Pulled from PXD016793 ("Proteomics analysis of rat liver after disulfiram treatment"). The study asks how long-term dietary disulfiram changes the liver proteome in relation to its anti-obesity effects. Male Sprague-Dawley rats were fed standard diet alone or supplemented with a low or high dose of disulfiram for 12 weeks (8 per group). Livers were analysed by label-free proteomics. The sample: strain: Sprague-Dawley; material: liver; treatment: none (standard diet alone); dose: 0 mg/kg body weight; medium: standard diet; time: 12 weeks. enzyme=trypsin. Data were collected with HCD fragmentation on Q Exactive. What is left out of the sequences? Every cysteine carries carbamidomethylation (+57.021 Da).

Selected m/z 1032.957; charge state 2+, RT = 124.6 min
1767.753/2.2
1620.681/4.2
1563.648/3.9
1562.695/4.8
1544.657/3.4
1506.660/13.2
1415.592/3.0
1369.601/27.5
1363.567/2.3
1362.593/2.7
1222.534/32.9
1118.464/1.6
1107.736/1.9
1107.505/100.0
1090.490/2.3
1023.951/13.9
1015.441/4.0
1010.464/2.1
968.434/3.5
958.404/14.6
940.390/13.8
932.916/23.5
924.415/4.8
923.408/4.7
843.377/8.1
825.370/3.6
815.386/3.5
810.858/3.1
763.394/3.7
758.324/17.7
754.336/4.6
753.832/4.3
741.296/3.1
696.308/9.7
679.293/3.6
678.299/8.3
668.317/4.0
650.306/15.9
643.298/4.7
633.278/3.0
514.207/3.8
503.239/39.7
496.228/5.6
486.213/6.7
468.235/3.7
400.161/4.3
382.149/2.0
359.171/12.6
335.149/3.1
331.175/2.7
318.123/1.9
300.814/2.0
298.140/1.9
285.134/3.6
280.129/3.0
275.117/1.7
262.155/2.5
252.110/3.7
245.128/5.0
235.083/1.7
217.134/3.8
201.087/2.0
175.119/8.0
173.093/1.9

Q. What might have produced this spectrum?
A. EAPFNHFDPSCLFPACR
Estimated confidence: secure, 99%

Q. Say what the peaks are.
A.
1107.505,y9+
503.239,y4+
1222.534,y10+
1369.601,y11+
932.916,y15++
758.324,internal PFNHFD
650.306,y5+
958.404,b8+
1023.951,parent-H2O++
940.390,b8-H2O+
1506.660,y12+
359.171,internal PFN
696.308,b6+
678.299,b6-H2O+
843.377,b7+
175.119,y1+
486.213,y4-NH3+
496.228,internal PFNH
245.128,internal PF
643.298,internal PFNHF
754.336,y12++ isotope
400.161,internal HFD
753.832,y12++
668.317,a6+
217.134,internal PF-CO
514.207,internal NHFD
252.110,internal NH
763.394,y6+
825.370,b7-H2O+
285.134,internal HF
815.386,a7+
968.434,y16++
1544.657,b13-H2O+
335.149,y2+
810.858,y13++
280.129,b3-H2O+
1415.592,b12+
633.278,y5-NH3+
1090.490,y9-NH3+
1767.753,y14+
1010.464,y8+
201.087,b2+
318.123,y2-NH3+
298.140,b3+
173.093,a2+